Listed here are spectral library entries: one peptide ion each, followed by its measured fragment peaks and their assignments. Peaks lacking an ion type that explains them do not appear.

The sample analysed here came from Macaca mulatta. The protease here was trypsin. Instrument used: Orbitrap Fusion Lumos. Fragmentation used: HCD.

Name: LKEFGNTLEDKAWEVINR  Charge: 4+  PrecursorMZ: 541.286
> 159.091=24 [imm W]
> 175.119=12 [y1]
> 242.185=18 [b2]
> 244.129=18 [internal DK]
> 272.136=18 [y2-17]
> 289.162=50 [y2]
> 402.247=96 [y3]
> 501.314=100 [y4]
> 508.293=25 [y8^2]
> 565.802=24 [y9^2]
> 621.318=85 [y10-18^2]
> 672.331=23 [b6-17]
> 678.350=24 [y11-17^2]
> 686.867=74 [y11^2]
> 772.397=31 [b7-18]
> 773.391=43 [b7-17]
> 790.409=58 [b7]
> 816.438=100 [y6]
> 822.402=16 [b14-18^2]
> 872.429=20 [b15-17^2]
> 887.475=70 [y7]
ID confidence: almost certain, 99%

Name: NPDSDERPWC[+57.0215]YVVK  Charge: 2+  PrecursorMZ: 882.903
> 147.113=100 [y1]
> 246.182=100 [y2]
> 618.808=23 [y9^2]
> 629.245=33 [b10^2]
> 710.788=39 [b11^2]
> 719.845=38 [y11^2]
> 751.802=25 [b12-17^2]
> 814.328=23 [b7]
> 825.884=33 [y13^2]
> 874.390=72 [p-17^2]
> 951.478=29 [y7]
> 1420.564=53 [b11]
> 1438.683=27 [y11]
> 1491.629=28 [a12]
> 1519.641=66 [b12]
> 1618.708=28 [b13]
ID confidence: almost certain, 99%